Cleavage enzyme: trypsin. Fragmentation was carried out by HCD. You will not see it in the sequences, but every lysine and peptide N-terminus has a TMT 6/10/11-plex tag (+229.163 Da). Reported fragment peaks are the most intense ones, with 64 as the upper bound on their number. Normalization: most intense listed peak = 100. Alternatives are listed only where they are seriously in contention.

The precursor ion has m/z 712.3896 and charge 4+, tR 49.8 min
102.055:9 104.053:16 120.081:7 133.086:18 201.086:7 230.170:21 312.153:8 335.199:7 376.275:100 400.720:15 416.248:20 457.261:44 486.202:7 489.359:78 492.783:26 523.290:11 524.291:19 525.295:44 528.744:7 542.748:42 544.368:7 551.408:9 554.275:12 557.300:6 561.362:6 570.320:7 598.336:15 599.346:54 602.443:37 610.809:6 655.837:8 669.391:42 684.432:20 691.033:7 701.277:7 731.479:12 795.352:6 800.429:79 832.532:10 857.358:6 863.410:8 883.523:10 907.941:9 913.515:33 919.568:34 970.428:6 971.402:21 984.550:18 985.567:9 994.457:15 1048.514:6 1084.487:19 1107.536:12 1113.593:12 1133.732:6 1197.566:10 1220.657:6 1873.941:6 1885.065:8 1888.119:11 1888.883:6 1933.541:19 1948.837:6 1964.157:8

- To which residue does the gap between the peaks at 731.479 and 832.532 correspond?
  Gap 101.053: threonine (T), residue mass 101.048.

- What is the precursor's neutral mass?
  2845.529 Da [(m/z − 1.00728) × 4].

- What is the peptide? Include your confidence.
  WPGVMLAEEQDLDTISTELLK
Est. probability: 99%
Next best: none

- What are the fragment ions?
  - immonium E, 102.055
- immonium M, 104.053
- int AE, 201.086
- tag ion, 230.170
- y1, 376.275
- b1, 416.248
- int TELL, 457.261
- y2, 489.359
- b3, 570.320
- y3, 602.443
- b4, 669.391
- y4, 731.479
- b5, 800.429
- y5, 832.532
- b6, 913.515
- y6, 919.568
- b7, 984.550
- b8, 1113.593

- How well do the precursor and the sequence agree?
  The m/z calculates to 712.3870, so the error is +3.7 ppm.